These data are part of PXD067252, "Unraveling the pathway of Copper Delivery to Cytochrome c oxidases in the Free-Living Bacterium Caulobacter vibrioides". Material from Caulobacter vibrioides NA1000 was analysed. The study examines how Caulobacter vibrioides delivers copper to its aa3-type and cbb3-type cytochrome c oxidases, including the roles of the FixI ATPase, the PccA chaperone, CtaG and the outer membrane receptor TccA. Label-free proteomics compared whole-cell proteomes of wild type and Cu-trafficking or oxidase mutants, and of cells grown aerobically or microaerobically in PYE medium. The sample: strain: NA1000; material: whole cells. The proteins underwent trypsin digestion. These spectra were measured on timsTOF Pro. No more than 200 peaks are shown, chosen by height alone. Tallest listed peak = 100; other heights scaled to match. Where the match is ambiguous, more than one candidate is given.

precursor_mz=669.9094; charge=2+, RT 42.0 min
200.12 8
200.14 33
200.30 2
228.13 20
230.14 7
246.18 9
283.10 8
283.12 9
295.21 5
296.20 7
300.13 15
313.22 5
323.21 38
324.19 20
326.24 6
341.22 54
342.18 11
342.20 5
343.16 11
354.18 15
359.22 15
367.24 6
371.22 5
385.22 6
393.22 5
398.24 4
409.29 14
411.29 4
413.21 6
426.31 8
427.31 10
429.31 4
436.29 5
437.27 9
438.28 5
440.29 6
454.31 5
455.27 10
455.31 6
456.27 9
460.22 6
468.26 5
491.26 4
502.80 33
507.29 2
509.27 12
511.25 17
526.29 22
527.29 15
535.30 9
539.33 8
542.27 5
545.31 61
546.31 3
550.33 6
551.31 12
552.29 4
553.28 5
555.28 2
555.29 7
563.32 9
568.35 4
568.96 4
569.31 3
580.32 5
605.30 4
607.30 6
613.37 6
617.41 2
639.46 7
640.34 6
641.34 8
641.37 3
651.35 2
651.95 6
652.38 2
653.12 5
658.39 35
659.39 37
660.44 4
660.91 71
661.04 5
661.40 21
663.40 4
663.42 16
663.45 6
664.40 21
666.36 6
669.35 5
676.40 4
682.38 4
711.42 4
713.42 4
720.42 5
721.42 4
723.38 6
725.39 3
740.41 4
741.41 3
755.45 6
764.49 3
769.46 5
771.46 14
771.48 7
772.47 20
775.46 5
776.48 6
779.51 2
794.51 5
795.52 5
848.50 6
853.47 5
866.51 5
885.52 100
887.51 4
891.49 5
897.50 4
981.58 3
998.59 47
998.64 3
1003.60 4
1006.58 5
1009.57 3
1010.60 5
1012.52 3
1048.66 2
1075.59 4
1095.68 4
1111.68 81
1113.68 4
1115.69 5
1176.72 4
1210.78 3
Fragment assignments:
* 246.18 = y2 +VK
* 545.31 = y5 +NNA
* 658.39 = y6 +L
* 771.48 = y7 +L
* 885.52 = y8 +N
* 998.59 = y9 +I
* 1111.68 = y10 +L
* 1210.78 = y11 +V
* 228.13 = b2 +QV
* 341.22 = b3 +L
* 454.31 = b4 +I
* 568.35 = b5 +N
* 794.51 = b7 +LL
* 641.37 = y6-NH3
* 981.58 = y9-NH3
* 323.21 = b3-H2O
* 324.19 = b3-NH3
* 436.29 = b4-H2O
* 437.27 = b4-NH3
* 550.33 = b5-H2O
* 551.31 = b5-NH3
* 663.42 = b6-H2O
* 664.40 = b6-NH3
* 200.14 = a2
* 313.22 = a3
* 426.31 = a4
* 660.91 = precursor-H2O++
* 300.13 = internal-NNA
* 342.18 = internal-LNN
* 413.21 = internal-LNNA
* 440.29 = internal-VLIN
* 455.27 = internal-NLLN
* 438.28 = b4-NH3 13C
* 546.31 = y5 13C
* 795.52 = b7 13C
Rank 1: QVLINLLNNAVK
Probability: 99%
Modified residues: none | Chemical formula: C60H107N17O17 | Monoisotopic mass: 1337.8031 Da | Mass error: +0.9 ppm | Share of listed intensity explained: 53% | Bonds covered: 8 of 11 | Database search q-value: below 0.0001 | From protein: histidine kinase (CCNA_02715, A0A0H3CBC1) | Observed mass: 1337.804 Da | Stretches of unproven order: N8-A10, V11-K12